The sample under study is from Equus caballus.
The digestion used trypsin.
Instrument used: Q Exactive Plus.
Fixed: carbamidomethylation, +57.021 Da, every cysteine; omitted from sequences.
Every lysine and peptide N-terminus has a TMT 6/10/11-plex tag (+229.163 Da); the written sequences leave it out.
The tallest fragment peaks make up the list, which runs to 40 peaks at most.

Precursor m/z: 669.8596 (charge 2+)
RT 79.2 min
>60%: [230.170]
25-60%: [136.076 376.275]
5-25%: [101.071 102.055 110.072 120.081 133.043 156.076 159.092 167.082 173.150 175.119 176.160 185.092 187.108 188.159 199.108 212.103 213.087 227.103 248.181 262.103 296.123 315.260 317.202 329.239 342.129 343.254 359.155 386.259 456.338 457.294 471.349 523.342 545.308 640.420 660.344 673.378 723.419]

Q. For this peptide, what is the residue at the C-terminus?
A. E, glutamate.

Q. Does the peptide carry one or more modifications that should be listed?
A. No.

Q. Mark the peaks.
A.
- y2, 262.103
- y3, 359.155
- b1, 343.254
- b2, 456.338
- b4, 640.420
- y3-17, 342.129
- a1, 315.260
- immonium E, 102.055
- intact tag, 230.170

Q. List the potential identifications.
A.
  IIPSPENPNE (confidence 0.99)